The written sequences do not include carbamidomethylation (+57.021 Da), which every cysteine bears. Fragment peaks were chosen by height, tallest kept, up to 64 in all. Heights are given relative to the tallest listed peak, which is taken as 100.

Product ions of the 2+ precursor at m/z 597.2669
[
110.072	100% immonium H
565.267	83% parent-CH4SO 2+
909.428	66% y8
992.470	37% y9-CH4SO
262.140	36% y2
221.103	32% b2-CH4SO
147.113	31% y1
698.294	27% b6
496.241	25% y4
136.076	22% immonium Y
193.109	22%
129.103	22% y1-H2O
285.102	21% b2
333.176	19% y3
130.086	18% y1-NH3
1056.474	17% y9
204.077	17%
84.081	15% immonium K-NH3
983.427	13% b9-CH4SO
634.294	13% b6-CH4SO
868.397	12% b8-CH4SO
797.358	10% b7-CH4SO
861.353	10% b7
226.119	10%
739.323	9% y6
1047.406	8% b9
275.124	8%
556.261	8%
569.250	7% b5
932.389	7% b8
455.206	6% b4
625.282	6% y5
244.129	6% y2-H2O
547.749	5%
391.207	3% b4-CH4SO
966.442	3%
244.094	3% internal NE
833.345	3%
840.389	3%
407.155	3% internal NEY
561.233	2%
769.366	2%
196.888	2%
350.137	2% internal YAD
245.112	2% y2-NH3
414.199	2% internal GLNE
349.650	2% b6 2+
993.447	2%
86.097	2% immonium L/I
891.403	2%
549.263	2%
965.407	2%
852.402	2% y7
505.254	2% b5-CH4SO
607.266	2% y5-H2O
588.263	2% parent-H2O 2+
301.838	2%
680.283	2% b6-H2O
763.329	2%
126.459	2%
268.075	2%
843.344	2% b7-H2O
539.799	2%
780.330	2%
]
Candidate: HM(ox)GLNEYADK
Reliability: 99%
Also possible: none close
Modifications: oxidation on M2; Calculated monoisotopic mass: 1192.5183 Da; Precursor mass error: +0.8 ppm; Bond coverage: 9 of 9; Species: Sordaria macrospora; Neutral mass: 1192.519 Da; Residues whose order the peaks leave open: none

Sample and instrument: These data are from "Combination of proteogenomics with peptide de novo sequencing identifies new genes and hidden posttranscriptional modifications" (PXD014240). Sample species: Sordaria macrospora. Conditions of this sample: strain: R19027 (wild type); genotype: wild type; genome: PRJNA391581; material: mycelium; time: 7 days; medium: BMM liquid medium; method: trypsin digestion, pH 8. Proteins were cut into peptides with trypsin.